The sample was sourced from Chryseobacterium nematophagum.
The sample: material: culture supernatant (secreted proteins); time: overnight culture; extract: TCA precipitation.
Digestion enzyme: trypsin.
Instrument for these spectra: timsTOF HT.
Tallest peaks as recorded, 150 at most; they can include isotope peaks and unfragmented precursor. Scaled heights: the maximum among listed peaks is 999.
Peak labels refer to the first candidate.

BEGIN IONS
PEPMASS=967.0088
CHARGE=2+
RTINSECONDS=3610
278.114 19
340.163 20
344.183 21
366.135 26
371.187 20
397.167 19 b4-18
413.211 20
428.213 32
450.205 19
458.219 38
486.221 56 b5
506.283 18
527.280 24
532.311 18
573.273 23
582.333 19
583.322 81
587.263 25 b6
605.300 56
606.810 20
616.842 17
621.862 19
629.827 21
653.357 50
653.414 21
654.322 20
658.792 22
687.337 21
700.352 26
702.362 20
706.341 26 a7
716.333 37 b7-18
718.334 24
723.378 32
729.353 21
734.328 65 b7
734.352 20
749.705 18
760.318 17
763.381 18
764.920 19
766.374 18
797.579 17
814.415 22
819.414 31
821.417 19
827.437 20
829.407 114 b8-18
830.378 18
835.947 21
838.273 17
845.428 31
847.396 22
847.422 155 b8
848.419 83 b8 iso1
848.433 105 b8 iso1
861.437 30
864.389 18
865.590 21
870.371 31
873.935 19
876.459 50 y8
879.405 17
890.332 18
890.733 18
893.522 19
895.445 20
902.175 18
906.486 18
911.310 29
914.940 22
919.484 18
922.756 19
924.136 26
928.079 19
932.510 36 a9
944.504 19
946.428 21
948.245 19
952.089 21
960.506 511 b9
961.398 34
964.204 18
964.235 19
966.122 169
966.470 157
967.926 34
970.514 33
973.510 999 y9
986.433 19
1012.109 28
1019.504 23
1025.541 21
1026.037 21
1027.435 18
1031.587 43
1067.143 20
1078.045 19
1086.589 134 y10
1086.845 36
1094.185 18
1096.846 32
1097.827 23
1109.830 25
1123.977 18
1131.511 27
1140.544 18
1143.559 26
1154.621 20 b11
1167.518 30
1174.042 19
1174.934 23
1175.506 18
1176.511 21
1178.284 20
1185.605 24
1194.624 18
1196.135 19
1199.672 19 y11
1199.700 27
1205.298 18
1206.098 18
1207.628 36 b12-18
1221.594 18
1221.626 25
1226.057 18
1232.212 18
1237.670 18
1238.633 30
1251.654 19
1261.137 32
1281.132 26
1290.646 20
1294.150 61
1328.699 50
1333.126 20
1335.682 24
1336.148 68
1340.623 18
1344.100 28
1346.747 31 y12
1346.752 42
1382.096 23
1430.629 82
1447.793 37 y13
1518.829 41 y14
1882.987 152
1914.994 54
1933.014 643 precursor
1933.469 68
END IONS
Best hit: EGEVATFLIPPALAYGER
Estimated confidence: 0.90
PTMs: none
Molecular formula: C89H137N21O27
Mass error: +1.9 ppm
Cleavages seen: 8 of 17
From protein: peptidylprolyl isomerase (D1632_09790, A0A3M7LFE4)
Residues: 304-321
Species: Chryseobacterium nematophagum
Measured neutral mass: 1932.003 Da
Stretches of unproven order: E1-V4, A12-R18